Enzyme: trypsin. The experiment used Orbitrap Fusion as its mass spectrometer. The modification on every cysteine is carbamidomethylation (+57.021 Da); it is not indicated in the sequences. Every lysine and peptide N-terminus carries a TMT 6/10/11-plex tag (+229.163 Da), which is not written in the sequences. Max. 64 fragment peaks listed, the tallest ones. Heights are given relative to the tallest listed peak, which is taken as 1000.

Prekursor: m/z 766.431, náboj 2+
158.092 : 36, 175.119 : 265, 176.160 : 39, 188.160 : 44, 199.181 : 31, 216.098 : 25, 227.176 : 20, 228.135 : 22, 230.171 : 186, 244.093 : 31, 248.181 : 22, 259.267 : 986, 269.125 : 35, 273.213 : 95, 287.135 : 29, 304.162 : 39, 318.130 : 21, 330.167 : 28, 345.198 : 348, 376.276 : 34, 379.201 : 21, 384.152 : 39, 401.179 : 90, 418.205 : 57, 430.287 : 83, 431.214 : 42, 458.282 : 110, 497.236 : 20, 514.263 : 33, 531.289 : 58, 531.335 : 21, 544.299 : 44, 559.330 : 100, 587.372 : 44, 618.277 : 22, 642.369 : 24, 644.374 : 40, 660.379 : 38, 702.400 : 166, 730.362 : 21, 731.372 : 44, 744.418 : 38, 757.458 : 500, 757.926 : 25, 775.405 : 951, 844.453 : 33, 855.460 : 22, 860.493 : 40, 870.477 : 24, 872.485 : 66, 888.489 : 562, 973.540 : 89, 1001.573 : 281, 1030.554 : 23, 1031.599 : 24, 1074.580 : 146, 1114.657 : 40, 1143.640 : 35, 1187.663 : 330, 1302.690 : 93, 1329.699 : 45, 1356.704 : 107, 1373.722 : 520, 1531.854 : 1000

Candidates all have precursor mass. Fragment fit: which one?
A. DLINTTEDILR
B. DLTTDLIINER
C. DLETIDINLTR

B = DLTTDLIINER. Matched b and y ions: 5 for A, 18 for B and 5 for C.

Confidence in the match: 99%
Peaks accounted for:
  1531.854 precursor
  775.405 b5
  888.489 b6
  757.458 y6
  345.198 b1
  1187.663 y10
  1001.573 b7
  175.119 y1
  230.171 cleaved tag
  1074.580 y9
  458.282 b2
  559.330 b3
  401.179 y3-NH3
  973.540 y8
  430.287 a2
  872.485 y7
  531.289 y4
  418.205 y3
  431.214 int. LTTD
  644.374 y5
  1114.657 b8
  860.493 a6
  304.162 y2
  660.379 b4
  158.092 y1-NH3
  514.263 y4-NH3
  244.093 int. NE
  199.181 int. LI-CO
  287.135 y2-NH3
  330.167 int. TDL
  216.098 int. NE-CO
  642.369 b4-H2O
  870.477 b6-H2O
  855.460 y7-NH3
  228.135 int. IN
  318.130 int. TTD
  531.335 a3
  227.176 int. LI